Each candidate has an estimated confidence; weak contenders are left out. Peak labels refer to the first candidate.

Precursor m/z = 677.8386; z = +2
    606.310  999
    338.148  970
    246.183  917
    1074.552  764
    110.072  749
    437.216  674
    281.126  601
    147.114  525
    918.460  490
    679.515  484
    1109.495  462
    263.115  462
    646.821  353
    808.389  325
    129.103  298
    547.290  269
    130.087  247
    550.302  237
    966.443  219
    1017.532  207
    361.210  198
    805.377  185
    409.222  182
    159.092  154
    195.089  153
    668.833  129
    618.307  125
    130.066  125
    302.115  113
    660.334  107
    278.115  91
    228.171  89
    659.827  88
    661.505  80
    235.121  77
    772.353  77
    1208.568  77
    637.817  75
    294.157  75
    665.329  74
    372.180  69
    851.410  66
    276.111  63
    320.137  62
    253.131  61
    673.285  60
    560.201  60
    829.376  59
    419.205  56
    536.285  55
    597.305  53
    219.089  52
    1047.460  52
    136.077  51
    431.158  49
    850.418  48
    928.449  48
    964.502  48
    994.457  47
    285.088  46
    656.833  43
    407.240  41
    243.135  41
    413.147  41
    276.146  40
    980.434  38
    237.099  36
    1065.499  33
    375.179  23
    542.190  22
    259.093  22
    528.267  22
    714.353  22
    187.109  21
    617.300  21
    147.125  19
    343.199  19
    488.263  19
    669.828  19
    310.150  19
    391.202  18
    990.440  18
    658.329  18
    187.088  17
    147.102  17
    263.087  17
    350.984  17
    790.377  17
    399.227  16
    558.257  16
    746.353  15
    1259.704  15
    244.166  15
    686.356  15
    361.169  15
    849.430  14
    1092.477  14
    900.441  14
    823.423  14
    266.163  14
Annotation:
147.114,y1 +K
246.183,y2 +V
361.210,y3 +D
547.290,y4 +W
805.377,y6 +EE
918.460,y7 +L
1017.532,y8 +V
1074.552,y9 +G
606.310,y10^2 +H
281.126,b2 +[+42.0106]-TH
338.148,b3 +G
437.216,b4 +V
550.302,b5 +L
808.389,b7 +EE
1109.495,b9 +WD
1208.568,b10 +V
129.103,y1-H2O
130.087,y1-NH3
228.171,y2-H2O
343.199,y3-H2O
658.329,y5-H2O
597.305,y10-H2O^2
263.115,b2-H2O
320.137,b3-H2O
419.205,b4-H2O
790.377,b7-H2O
253.131,a2
310.150,a3
409.222,a4
668.833,precursor-H2O^2
195.089,int HG
243.135,int LE
259.093,int EE
294.157,int HGV
302.115,int WD
372.180,int LEE
399.227,int GVLE
407.240,int HGVL
413.147,int EWD-H2O
431.158,int EWD
558.257,int LEEW
560.201,int EEWD
110.072,immonium H
159.092,immonium W
Interpretation: [+42.0106]-THGVLEEWDVK - very strong
Molecular formula: C61H91N15O20 | Calculated mass: 1353.6565 Da | Error: +4.5 ppm | Explained intensity: 77% | Measured neutral mass: 1353.663 Da

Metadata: This sample is of Homo sapiens origin. How were the ions fragmented? By HCD.